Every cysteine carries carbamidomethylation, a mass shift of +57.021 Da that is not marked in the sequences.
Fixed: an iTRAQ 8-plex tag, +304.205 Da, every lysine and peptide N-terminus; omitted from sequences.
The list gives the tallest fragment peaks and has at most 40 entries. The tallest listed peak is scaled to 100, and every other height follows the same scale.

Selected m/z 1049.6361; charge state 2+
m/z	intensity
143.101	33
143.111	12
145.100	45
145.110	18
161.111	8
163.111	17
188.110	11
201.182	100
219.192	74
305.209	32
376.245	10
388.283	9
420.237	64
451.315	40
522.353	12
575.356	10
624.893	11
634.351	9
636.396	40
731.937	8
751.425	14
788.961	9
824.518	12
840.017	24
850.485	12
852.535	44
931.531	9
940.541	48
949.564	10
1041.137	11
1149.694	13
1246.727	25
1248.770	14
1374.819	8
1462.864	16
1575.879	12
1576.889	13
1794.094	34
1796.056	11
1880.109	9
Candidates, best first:
- DKPSLVVDNAK	0.99
PTMs: only the fixed ones
Calculated monoisotopic mass: 2097.2562 Da
Bonds covered: 8 of 10
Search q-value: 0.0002
Precursor neutral mass: 2097.258 Da
Order not shown by the fragments: P3-L5
Matched peaks:
whole tag: 305.21
b1: 420.24
y1: 451.32
y2: 522.35
b5(2+): 575.36
b6(2+): 624.89
y3: 636.40
b8(2+): 731.94
y4: 751.43
b9(2+): 788.96
y10(2+): 840.02
y5: 850.49
b2: 852.54
y6: 949.56
b5: 1149.69
y9: 1246.73
b6: 1248.77
b8: 1462.86

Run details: The sample analysed here came from Penaeus vannamei. Conditions of this sample: material: hepatopancreas; treatment: white spot syndrome virus infection; time: 12 h post infection. The peptides come from proteins digested with trypsin. For these measurements the instrument was Q Exactive HF.